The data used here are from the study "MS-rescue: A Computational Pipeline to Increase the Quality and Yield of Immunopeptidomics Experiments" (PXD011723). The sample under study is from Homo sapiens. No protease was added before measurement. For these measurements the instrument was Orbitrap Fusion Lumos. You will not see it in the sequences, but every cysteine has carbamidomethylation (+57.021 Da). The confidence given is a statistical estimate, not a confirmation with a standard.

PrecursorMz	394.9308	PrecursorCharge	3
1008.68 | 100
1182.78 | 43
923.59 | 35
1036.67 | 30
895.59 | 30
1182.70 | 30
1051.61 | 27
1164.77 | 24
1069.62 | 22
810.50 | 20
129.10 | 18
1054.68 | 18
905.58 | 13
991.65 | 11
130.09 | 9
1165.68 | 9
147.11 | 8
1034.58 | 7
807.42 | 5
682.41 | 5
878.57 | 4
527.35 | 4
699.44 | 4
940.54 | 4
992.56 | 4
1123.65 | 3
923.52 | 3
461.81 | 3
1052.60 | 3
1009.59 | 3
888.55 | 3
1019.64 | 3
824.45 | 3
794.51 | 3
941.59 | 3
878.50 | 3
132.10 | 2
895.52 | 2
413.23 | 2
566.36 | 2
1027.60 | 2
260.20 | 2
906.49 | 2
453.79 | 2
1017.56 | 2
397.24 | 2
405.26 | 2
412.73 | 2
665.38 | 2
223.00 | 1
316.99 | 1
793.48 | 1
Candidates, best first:
- RQQIRKLIK (prob. 99%)
Modifications: none | Elemental formula: C52H99N19O12 | Monoisotopic mass: 1181.7721 Da | Mass error: -1.3 ppm | Backbone bonds with an ion: 5 of 8 | From protein: Large ribosomal subunit protein eL19 (RPL19, P84098) | Location: 38-46 | Taxon: Homo sapiens | Measured neutral mass: 1181.771 Da
Peak identities: y1 147.11 | y2 260.20 | b3 413.23 | b5 682.41 | b6 810.50 | b7 923.59 | b8 1036.67 | y1-H2O 129.10 | y1-NH3 130.09 | b5-NH3 665.38 | b6-NH3 793.48 | b6-NH3++ 397.24 | b7-H2O 905.58 | b7-NH3++ 453.79 | b8-NH3 1019.64 | a7 895.59 | a8 1008.68 | parent 1182.78